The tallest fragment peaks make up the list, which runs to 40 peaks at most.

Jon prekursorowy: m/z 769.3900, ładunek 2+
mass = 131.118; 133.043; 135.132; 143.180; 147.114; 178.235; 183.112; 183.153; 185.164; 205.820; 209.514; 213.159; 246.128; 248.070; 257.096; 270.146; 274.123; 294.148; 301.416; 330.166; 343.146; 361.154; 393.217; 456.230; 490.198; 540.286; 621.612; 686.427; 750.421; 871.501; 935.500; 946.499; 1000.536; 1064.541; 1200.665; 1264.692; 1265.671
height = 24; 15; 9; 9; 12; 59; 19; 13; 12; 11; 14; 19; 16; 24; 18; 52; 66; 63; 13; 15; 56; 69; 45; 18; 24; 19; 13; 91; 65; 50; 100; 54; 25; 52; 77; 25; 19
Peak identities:
133.043 imm C(cam)
147.114 y1
246.128 a2
248.070 int C(cam)S
274.123 b2
294.148 y2
330.166 int SLE
343.146 b3-18
361.154 b3
393.217 y3
456.230 b4-18
490.198 int C(cam)SLE
540.286 y4
686.427 y6-64
750.421 y6
871.501 y9-64
935.500 y9
1064.541 y10
1200.665 y12-64
First choice: IC(cam)SLEGGAPLFVM(ox)K [99%]
Formula: C68H112N16O20S2 | Calculated monoisotopic mass: 1536.7680 Da | Mass error: -1.7 ppm | Matched intensity: 68% | Bond coverage: 9 of 13 | Taxon: Trichoplusia ni | Precursor neutral mass: 1536.765 Da

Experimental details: Organisms in this study: Spodoptera frugiperda and Trichoplusia ni. Sample details: strain: High Five; material: cells; extract: tryptic peptides, high pH reversed-phase prefractionated; method: MaxQuant Andromeda peak list, HCD FTMS. Enzyme used for proteolysis: trypsin. The software merged each recognised isotope cluster into one peak at charge 1.